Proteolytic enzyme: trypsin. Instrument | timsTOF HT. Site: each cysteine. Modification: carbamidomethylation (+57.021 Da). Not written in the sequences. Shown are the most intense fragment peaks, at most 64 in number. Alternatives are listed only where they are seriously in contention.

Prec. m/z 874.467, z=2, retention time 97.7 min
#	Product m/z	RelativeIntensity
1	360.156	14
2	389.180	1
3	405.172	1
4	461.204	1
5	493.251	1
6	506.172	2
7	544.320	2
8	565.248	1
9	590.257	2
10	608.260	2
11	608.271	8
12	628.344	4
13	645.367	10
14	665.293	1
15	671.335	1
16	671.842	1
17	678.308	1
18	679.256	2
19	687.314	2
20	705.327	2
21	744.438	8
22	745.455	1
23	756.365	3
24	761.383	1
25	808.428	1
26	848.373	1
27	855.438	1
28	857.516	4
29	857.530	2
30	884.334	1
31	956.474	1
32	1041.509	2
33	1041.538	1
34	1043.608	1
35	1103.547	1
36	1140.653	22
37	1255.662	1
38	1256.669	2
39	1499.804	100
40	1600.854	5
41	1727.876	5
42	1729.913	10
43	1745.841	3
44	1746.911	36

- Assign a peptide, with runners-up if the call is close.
  FTPFDPWLVTLQAGR (prob. 99%)

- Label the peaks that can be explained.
  int. PFD = 360.16 | int. TPFD = 461.20 | b4 = 493.25 | y5 = 544.32 | b5-H2O = 590.26 | b5 = 608.27 | y11 2+ = 628.34 | y6 = 645.37 | b6-H2O = 687.31 | b6 = 705.33 | y7 = 744.44 | y8 = 857.52 | y9 = 1043.61 | b9 = 1103.55 | y10 = 1140.65 | y11 = 1255.66 | y11 isotope = 1256.67 | y13 = 1499.80 | y14 = 1600.85